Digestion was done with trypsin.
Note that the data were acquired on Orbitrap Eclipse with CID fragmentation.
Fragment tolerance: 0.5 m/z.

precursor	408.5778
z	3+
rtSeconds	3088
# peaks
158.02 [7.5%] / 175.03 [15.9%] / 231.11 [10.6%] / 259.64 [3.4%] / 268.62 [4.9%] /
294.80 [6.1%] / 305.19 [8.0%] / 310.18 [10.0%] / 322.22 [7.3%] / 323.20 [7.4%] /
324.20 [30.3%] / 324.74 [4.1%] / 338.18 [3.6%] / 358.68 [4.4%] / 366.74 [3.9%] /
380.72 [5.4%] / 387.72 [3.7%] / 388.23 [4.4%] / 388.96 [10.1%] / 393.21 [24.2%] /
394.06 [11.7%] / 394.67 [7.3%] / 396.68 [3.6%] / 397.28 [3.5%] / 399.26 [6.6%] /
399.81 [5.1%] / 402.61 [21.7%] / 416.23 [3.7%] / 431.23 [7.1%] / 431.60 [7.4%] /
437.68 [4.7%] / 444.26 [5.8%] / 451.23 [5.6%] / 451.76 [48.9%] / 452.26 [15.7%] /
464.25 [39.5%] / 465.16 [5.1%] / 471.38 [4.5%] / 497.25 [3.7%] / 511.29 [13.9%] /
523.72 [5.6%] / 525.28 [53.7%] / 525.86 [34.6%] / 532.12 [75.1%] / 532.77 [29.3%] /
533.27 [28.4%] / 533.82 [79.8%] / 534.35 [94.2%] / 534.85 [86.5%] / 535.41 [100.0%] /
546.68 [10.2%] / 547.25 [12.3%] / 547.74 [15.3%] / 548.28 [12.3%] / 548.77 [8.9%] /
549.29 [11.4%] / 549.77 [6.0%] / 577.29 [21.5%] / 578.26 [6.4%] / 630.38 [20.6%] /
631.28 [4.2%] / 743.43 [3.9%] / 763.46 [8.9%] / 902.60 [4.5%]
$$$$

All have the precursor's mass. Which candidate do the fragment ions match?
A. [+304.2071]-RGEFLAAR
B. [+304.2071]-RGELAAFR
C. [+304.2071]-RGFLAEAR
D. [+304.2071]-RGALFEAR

[+304.2071]-RGELAAFR, listed as B. b and y ions with a match: 8 for A, 14 for B, 5 for C and 6 for D.

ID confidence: confident
Peak annotations: 158.02 is y1-NH3, 175.03 is y1, 231.11 is b1^2, 259.64 is b2^2, 322.22 is y2, 324.20 is b3^2, 380.72 is b4^2, 393.21 is y3, 402.61 is p-H2O^3, 416.23 is b5^2, 451.76 is b6^2, 464.25 is y4, 465.16 is y4+i, 525.28 is b7^2, 577.29 is y5, 578.26 is y5+i, 630.38 is b3-NH3, 631.28 is b3-NH3+i, 763.46 is y7, 902.60 is b6